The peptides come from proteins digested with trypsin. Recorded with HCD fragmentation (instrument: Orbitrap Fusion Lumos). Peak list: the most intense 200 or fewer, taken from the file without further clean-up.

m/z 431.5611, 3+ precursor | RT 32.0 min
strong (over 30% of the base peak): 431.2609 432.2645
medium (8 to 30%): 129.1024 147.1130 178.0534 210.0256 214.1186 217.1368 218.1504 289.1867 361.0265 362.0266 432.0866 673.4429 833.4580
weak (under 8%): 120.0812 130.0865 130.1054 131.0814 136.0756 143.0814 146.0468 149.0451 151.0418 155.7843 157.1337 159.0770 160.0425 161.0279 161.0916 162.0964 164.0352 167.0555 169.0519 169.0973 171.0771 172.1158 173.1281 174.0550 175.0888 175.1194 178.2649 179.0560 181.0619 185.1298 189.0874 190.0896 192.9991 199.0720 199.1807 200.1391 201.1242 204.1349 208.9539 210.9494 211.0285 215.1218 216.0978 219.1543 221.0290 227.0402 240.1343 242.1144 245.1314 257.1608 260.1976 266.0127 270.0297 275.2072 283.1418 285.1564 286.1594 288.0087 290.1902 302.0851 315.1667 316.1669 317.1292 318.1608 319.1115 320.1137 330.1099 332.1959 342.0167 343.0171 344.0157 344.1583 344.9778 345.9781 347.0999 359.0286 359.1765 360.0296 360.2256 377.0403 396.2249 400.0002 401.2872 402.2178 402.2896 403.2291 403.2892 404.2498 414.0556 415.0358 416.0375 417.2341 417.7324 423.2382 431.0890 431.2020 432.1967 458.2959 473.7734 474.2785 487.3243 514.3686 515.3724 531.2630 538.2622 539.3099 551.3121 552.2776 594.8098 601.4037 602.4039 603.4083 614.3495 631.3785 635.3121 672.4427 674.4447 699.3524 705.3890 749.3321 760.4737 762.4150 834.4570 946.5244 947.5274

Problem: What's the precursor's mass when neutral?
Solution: A neutral mass of 1291.661 Da follows from (m/z − 1.00728) × 3.

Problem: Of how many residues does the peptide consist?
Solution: A total of 11 residues.

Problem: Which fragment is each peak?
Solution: 129.1024 y(1)-H2O; 130.0865 y(1)-NH3; 130.1054 y(1)-H2O 13C; 147.1130 y(1); 199.0720 b(2)-NH3; 216.0978 b(2); 275.2072 y(2); 330.1099 b(3)-NH3; 404.2498 y(3); 417.2341 y(7) 2+; 417.7324 y(7) 2+ 13C; 473.7734 y(8) 2+; 474.2785 y(8) 2+ 13C; 531.2630 b(5); 594.8098 y(10)-NH3 2+; 614.3495 y(5)-NH3; 631.3785 y(5); 762.4150 y(6); 833.4580 y(7); 834.4570 y(7) 13C

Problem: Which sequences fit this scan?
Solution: SQMLAMNIEKK
How sure: very high
Probably co-isolated: TSASIILR, charge 2, m/z 430.76; its peaks: 175.1194 y(1); 189.0874 b(2); 401.2872 y(3); 514.3686 y(4); 601.4037 y(5); 672.4427 y(6)